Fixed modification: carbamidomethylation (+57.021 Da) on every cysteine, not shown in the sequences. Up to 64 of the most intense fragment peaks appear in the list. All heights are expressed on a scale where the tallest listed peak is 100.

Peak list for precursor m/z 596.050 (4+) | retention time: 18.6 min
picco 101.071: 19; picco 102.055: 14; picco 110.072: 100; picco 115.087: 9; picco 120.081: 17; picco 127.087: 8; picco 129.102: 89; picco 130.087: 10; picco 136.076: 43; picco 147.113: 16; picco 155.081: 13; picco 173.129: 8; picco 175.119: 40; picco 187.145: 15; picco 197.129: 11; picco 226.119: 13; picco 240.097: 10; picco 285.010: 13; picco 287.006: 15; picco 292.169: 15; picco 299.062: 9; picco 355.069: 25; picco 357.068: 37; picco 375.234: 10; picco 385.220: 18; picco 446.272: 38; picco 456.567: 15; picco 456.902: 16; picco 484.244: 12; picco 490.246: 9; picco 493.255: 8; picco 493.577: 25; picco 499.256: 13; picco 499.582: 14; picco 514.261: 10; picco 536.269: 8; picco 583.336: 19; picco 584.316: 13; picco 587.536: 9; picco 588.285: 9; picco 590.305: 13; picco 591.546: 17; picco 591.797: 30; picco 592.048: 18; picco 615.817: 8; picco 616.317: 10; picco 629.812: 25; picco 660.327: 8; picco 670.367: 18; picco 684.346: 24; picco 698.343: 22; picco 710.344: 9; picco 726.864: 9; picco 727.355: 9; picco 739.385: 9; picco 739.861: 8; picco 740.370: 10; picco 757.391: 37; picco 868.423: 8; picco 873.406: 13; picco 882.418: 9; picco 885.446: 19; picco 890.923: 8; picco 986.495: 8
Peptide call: RLDEVSRELCHTQSSHASLR (confidence 99%)
Modified residues: only the fixed ones | Molecular formula: C96H161N35O34S | Calculated mass: 2380.1666 Da | Matched intensity: 49% | Backbone bonds with an ion: 12 of 19 | Precursor neutral mass: 2380.171 Da | Stretches of unproven order: R1-D3, V5-E8, L9-C10, S18-L19
Peak labels: 110.07: immonium H; 175.12: y1+; 446.27: y4+; 757.39: y7+; 591.80: parent-NH3++++; 629.81: b10++; 698.34: b11++; 583.34: y5+; 101.07: immonium Q; 885.45: y8+; 670.37: y6+; 385.22: b3+; 592.05: parent-NH3++++ isotope; 591.55: parent-H2O++++; 292.17: y5++; 499.58: b12+++; 102.06: immonium E; 484.24: b8-H2O++; 514.26: b4+; 375.23: y3+; 740.37: y7-NH3+; 739.39: y7-H2O+; 739.86: b12-H2O++; 868.42: y8-NH3+; 890.92: b15-H2O++; 493.26: b8++; 127.09: b2-NH3++; 986.50: y9+

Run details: Sample origin: Homo sapiens. Recorded for this sample: material: primary fibroblasts; treatment: untreated control; extract: nuclear protein fraction; method: LC-MS/MS Q Exactive, data-dependent, label-free. The proteins underwent trypsin digestion. Spectra were acquired by HCD fragmentation.